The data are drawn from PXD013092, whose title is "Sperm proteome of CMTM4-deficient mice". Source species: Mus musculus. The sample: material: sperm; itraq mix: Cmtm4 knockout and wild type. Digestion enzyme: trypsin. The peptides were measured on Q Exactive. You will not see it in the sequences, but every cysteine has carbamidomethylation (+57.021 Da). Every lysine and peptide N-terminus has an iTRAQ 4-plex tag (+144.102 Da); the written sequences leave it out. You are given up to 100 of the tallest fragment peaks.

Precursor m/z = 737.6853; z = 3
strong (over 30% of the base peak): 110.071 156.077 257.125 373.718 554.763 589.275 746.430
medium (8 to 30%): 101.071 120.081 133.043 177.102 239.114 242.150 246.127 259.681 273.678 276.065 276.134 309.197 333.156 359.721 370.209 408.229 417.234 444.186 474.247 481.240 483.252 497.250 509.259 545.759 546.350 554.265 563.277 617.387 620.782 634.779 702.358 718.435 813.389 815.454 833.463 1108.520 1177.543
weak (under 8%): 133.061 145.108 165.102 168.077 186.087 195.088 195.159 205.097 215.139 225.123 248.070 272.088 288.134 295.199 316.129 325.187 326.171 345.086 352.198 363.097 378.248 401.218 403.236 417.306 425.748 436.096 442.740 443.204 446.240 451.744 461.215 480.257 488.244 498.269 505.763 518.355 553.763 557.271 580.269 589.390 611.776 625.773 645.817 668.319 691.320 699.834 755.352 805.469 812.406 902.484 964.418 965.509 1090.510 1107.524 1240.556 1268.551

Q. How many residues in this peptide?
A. Residues: 16.

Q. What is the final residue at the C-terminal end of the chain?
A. Histidine (H).

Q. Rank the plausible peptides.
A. KEAESCDCLQGFQLTH (prob. 0.99)

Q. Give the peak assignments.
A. [(156.077, "y1"), (257.125, "y2"), (370.209, "y3"), (498.269, "y4"), (702.358, "y6"), (417.306, "b1"), (546.350, "b2"), (273.678, "b2^2"), (617.387, "b3"), (309.197, "b3^2"), (746.430, "b4"), (373.718, "b4^2"), (833.463, "b5"), (417.234, "b5^2"), (497.250, "b6^2"), (1108.520, "b7"), (554.763, "b7^2"), (1268.551, "b8"), (634.779, "b8^2"), (691.320, "b9^2"), (755.352, "b10^2"), (239.114, "y2-18"), (352.198, "y3-18"), (480.257, "y4-18"), (481.240, "y4-17"), (812.406, "y7-18"), (813.389, "y7-17"), (815.454, "b5-18"), (408.229, "b5-18^2"), (488.244, "b6-18^2"), (1090.510, "b7-18"), (545.759, "b7-18^2"), (625.773, "b8-18^2"), (518.355, "a2"), (589.390, "a3"), (718.435, "a4"), (805.469, "a5"), (1240.556, "a8"), (177.102, "GF-28 internal"), (186.087, "QG internal"), (205.097, "GF internal"), (215.139, "LT internal"), (242.150, "LQ internal"), (248.070, "SC internal"), (276.065, "CD internal"), (276.134, "FQ internal"), (333.156, "QGF internal"), (345.086, "SCD-18 internal"), (363.097, "SCD internal"), (436.096, "CDC internal"), (446.240, "LQGF internal"), (461.215, "QGFQ internal"), (101.071, "Q immonium"), (110.071, "H immonium"), (120.081, "F immonium"), (133.043, "C(cam) immonium"), (145.108, "whole tag")]

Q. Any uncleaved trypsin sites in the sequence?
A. After K1; 1 in total.

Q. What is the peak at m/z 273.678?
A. m/z 273.678 = b2^2; the first 2 residues (KE), charge 2+.

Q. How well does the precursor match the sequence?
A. The m/z should be 737.6853 in theory, so the error is 0.0 ppm.